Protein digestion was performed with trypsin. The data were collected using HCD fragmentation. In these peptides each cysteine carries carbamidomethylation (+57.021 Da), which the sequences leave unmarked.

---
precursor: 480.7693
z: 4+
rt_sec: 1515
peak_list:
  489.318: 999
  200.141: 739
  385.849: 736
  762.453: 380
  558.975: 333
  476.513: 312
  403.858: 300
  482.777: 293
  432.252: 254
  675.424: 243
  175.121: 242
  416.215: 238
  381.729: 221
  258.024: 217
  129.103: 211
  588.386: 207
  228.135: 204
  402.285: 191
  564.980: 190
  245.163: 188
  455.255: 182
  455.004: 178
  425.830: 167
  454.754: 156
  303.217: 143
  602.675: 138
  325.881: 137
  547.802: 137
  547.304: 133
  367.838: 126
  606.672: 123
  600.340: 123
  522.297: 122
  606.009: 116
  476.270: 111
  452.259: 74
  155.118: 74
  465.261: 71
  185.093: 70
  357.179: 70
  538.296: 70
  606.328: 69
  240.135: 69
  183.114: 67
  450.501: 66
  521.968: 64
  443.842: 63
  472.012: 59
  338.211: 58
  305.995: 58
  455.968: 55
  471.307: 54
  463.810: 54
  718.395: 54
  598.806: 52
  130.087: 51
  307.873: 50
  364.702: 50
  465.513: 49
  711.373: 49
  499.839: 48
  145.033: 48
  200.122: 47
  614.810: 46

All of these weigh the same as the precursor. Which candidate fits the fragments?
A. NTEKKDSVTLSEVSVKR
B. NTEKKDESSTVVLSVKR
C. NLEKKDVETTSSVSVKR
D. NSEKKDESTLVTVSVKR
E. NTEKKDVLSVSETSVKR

NLEKKDVETTSSVSVKR, choice C.

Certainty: 99%
Labelled peaks: 175.12 -> y1, 303.22 -> y2, 402.29 -> y3, 489.32 -> y4, 245.16 -> y4++, 588.39 -> y5, 675.42 -> y6, 338.21 -> y6++, 762.45 -> y7, 381.73 -> y7++, 432.25 -> y8++, 482.78 -> y9++, 547.30 -> y10++, 718.40 -> y13++, 521.97 -> y14+++, 564.98 -> y15+++, 602.68 -> y16+++, 452.26 -> y16++++, 228.14 -> b2, 357.18 -> b3, 364.70 -> b6++, 471.31 -> y4-H2O, 538.30 -> y10-H2O++, 711.37 -> b6-NH3, 614.81 -> b11-NH3++, 200.14 -> a2, 476.27 -> parent-H2O++++, 476.51 -> parent-NH3++++, 547.80 -> y10++ iso1